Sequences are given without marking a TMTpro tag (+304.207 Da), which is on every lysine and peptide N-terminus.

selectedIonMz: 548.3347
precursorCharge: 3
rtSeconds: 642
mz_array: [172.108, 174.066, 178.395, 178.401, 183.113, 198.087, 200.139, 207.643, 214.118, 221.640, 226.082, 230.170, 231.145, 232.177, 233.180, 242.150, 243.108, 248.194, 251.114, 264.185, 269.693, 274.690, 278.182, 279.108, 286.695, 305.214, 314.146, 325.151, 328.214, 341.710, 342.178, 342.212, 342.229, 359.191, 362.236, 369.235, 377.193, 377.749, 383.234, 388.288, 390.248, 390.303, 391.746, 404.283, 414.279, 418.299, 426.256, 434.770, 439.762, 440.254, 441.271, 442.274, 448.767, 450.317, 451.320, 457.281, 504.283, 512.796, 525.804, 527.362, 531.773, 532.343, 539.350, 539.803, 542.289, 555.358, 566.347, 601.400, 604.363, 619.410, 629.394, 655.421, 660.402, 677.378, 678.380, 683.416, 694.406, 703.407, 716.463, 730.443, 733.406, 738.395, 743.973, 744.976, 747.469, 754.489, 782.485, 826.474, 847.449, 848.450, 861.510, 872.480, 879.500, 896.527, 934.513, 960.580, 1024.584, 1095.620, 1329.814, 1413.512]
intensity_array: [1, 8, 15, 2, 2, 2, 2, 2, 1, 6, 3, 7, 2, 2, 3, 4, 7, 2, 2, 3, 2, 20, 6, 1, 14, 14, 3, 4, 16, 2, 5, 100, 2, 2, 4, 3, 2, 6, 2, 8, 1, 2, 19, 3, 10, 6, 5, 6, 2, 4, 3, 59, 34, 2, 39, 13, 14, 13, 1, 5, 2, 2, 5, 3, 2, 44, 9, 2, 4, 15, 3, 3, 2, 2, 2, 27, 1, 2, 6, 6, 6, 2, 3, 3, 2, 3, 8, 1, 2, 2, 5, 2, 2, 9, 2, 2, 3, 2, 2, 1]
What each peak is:
451.320: y1
274.690: y2^2
619.410: y3
747.469: y4
861.510: y5
960.580: y6
442.274: b1
221.640: b1^2
555.358: b2
278.182: b2^2
683.416: b3
342.212: b3^2
782.485: b4
391.746: b4^2
896.527: b5
448.767: b5^2
1024.584: b6
512.796: b6^2
1095.620: b7
601.400: y3-18
730.443: y4-17
383.234: b4-17^2
879.500: b5-17
439.762: b5-18^2
440.254: b5-17^2
504.283: b6-17^2
539.803: b7-17^2
414.279: a1
527.362: a2
655.421: a3
754.489: a4
214.118: internal VN
242.150: internal IQ
243.108: internal NQ
314.146: internal NQA
342.178: internal QVN
305.214: intact tag
Plausible peptides:
* HIQVNQAPK | high
Formula: C61[13C]14H125N17[15N]4O19
Calculated mass: 1641.9812 Da
Error: +0.7 ppm
Bond coverage: 8 of 8
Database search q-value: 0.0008
Observed mass: 1641.982 Da

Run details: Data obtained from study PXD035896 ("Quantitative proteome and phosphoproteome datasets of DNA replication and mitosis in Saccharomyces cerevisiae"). Sample origin: Saccharomyces cerevisiae. Sample conditions: strain: W303; material: cells; genotype: wild type; medium: YEPD (yeast extract, peptone, glucose); method: TMT isobaric labelling. Protease: trypsin. Fragmentation by HCD.